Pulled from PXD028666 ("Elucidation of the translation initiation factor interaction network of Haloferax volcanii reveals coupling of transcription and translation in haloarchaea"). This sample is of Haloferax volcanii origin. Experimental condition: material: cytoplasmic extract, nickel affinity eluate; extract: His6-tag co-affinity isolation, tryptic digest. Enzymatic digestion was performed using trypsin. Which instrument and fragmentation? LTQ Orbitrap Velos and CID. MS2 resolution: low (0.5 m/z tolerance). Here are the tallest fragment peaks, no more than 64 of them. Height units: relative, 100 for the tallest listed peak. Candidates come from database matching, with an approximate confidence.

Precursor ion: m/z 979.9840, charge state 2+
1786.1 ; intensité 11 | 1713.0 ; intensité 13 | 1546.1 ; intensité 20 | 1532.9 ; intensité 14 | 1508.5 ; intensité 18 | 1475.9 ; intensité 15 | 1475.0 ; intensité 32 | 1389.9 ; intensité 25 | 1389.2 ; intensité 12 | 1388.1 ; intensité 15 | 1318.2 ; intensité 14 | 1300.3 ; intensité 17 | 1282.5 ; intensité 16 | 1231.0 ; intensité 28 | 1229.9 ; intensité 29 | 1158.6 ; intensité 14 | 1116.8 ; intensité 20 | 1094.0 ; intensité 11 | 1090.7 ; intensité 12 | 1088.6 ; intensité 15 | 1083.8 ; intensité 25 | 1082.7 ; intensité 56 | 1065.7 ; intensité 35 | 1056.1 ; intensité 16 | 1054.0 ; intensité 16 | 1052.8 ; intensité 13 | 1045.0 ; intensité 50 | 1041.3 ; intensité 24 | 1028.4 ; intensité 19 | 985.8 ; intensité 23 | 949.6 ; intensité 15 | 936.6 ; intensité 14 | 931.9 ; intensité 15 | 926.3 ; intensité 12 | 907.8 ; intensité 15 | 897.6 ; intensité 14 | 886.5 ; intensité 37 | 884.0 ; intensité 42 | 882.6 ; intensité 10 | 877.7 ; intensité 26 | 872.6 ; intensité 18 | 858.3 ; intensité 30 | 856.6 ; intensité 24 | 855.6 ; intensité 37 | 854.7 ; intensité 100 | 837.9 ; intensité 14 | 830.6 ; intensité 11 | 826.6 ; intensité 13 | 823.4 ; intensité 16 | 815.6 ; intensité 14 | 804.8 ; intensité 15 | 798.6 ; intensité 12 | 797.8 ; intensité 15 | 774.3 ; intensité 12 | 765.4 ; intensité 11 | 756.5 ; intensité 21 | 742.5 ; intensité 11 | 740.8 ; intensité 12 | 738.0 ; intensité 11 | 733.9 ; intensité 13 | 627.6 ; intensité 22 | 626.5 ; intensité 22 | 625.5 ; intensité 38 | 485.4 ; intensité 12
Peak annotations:
625.5 y5
740.8 y6
797.8 y7
854.7 y8
1082.7 y10
1229.9 y11
1388.1 y13
1475.0 y14
738.0 y14++
1546.1 y15
830.6 y16++
485.4 b5
877.7 b9
1065.7 y10-NH3
1088.6 b11-NH3
855.6 y8 M+1
1083.8 y10 M+1
1231.0 y11 M+1
1389.2 y13 M+1
1475.9 y14 M+1
Rank 1: GLENASGTFDIGGDLTVHR [0.99]
Mods: none | Molecular formula: C83H131N25O30 | Mass error: +2.1 ppm | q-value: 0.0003 | Stretches of unproven order: G1-E3, G7-T8, D10-I11, L15-R19